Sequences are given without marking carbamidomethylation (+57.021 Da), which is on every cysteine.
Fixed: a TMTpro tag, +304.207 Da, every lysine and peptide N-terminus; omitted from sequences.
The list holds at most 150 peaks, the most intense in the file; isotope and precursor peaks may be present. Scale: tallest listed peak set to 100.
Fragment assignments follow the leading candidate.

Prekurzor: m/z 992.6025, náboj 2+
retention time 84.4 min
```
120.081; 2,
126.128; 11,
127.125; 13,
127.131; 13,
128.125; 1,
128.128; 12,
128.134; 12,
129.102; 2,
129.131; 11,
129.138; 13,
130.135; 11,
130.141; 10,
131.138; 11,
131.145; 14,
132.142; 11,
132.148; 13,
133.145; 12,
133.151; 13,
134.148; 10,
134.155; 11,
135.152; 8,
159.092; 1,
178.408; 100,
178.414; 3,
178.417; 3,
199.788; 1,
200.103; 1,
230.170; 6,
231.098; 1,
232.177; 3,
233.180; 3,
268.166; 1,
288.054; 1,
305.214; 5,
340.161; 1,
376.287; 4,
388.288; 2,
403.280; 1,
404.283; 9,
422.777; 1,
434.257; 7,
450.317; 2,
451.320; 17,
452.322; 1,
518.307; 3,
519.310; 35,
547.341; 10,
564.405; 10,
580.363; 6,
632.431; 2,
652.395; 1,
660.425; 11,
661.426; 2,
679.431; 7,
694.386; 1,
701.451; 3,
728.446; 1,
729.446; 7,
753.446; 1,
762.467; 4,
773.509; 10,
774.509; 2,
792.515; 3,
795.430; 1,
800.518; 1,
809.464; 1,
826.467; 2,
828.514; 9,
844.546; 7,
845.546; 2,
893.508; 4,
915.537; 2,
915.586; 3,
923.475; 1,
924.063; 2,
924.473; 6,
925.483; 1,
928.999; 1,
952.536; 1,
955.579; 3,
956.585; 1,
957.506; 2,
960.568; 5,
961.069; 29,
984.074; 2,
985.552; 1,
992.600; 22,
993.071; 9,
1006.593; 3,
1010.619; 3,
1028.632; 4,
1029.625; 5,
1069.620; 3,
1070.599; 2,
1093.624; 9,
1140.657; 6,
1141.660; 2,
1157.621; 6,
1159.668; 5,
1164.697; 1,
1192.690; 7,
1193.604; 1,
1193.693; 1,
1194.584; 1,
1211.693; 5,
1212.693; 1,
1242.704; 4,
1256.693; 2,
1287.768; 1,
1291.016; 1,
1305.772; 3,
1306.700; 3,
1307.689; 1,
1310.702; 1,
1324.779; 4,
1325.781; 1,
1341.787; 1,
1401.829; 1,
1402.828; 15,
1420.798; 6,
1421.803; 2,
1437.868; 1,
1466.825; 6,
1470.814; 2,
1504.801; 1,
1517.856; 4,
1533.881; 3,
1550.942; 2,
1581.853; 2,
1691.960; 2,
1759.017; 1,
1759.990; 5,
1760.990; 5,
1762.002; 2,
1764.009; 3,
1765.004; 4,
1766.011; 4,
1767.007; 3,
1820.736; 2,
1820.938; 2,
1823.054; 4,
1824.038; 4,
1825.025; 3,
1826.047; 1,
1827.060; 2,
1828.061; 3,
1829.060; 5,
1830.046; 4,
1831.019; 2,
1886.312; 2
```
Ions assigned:
* 451.32 = y1 +K
* 564.41 = y2 +I
* 679.43 = y3 +D
* 792.52 = y4 +L
* 955.58 = y5 +Y
* 1069.62 = y6 +N
* 1140.66 = y7 +A
* 1211.69 = y8 +A
* 1324.78 = y9 +L
* 1437.87 = y10 +I
* 1550.94 = y11 +L
* 434.26 = b1 +E
* 547.34 = b2 +L
* 660.43 = b3 +I
* 773.51 = b4 +L
* 844.55 = b5 +A
* 915.59 = b6 +A
* 1029.63 = b7 +N
* 1192.69 = b8 +Y
* 1305.77 = b9 +L
* 1420.80 = b10 +D
* 1533.88 = b11 +I
* 774.51 = y4-H2O
* 1287.77 = b9-H2O
* 632.43 = a3
* 1164.70 = a8
* 992.60 = p++
* 305.21 = cleaved tag
* 126.13 = reporter ion
* 127.13 = reporter ion
* 127.13 = reporter ion
* 128.13 = reporter ion
* 128.13 = reporter ion
* 128.13 = reporter ion
* 129.13 = reporter ion
* 129.14 = reporter ion
* 130.14 = reporter ion
* 130.14 = reporter ion
* 131.14 = reporter ion
* 131.15 = reporter ion
* 132.14 = reporter ion
* 132.15 = reporter ion
* 133.15 = reporter ion
* 133.15 = reporter ion
* 134.15 = reporter ion
* 134.16 = reporter ion
* 135.15 = reporter ion
* 452.32 = y1 M+1
* 661.43 = b3 M+1
* 845.55 = b5 M+1
* 956.59 = y5 M+1
* 1141.66 = y7 M+1
* 1193.69 = b8 M+1
* 1212.69 = y8 M+1
* 1325.78 = y9 M+1
* 1421.80 = b10 M+1
Possible peptides:
1. ELILAANYLDIK (confidence 0.99)
Modified residues: only the fixed ones; Monoisotopic mass: 1983.1902 Da; Error: +0.1 ppm; Explained intensity: 48%; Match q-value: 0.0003; Observed mass: 1983.190 Da; Peptide ends: one end was not made by the enzyme; Order taken from the database: none

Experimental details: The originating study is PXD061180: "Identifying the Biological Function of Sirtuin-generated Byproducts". Sample source (organism): Homo sapiens. The sample: strain: HCT116; material: cell lysate; extract: soluble fraction after 48-58 °C heat gradient; multiplexed treatments: water control, O-acetyl-ADP-ribose, ADP-ribose, nicotinamide, NAD, AMP (1 mM each). The peptides come from proteins digested with trypsin. Fragmentation: HCD; instrument: Orbitrap Fusion Lumos.